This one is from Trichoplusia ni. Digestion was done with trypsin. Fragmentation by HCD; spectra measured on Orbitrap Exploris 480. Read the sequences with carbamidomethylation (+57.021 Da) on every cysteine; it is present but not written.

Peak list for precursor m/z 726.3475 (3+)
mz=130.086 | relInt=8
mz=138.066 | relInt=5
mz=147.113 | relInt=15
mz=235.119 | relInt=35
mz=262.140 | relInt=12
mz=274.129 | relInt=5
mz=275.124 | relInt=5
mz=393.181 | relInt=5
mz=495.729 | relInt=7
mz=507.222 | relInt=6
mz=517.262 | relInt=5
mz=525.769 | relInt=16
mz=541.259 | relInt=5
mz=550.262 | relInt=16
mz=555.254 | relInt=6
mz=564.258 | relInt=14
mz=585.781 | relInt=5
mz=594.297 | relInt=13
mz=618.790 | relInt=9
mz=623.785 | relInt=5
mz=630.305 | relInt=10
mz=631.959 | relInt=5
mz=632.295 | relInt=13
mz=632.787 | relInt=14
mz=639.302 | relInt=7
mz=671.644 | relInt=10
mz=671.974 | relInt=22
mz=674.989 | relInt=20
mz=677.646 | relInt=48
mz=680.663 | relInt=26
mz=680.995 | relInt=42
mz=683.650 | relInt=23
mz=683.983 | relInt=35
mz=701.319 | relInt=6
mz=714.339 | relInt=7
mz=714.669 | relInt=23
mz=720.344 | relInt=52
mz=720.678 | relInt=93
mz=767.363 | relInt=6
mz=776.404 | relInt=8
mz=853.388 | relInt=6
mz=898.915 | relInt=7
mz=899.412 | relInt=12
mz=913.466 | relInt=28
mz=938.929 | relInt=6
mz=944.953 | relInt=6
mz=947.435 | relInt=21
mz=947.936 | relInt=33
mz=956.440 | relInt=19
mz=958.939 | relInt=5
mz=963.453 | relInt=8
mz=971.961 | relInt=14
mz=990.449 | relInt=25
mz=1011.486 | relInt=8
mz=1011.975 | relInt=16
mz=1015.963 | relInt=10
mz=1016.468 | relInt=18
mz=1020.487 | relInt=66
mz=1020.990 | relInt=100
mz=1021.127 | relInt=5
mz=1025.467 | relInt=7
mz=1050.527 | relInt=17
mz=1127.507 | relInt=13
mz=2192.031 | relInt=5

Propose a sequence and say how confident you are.
HPGGRGNAGGEHHHRINMDK (0.99)

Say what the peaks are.
130.086 y_1-NH3, 147.113 y_1, 235.119 b_2, 262.140 y_2, 274.129 b_3-H2O, 275.124 internal HH, 393.181 y_3, 495.729 b_11 2+, 507.222 y_4, 525.769 y_8 2+, 555.254 b_12-H2O 2+, 564.258 b_12 2+, 585.781 y_9-NH3 2+, 594.297 y_9 2+, 623.785 b_13-H2O 2+, 632.787 b_13 2+, 680.663 y_19 3+, 680.995 y_19 3+ iso1, 701.319 b_14 2+, 720.344 parent-H2O 3+, 720.678 parent-NH3 3+, 776.404 y_6, 913.466 y_7, 963.453 y_18-NH3 2+, 971.961 y_18 2+, 990.449 b_11, 1011.486 y_19-H2O 2+, 1011.975 y_19-NH3 2+, 1015.963 b_19 2+, 1016.468 b_19 2+ iso1, 1020.487 y_19 2+, 1020.990 y_19 2+ iso1, 1050.527 y_8, 1127.507 b_12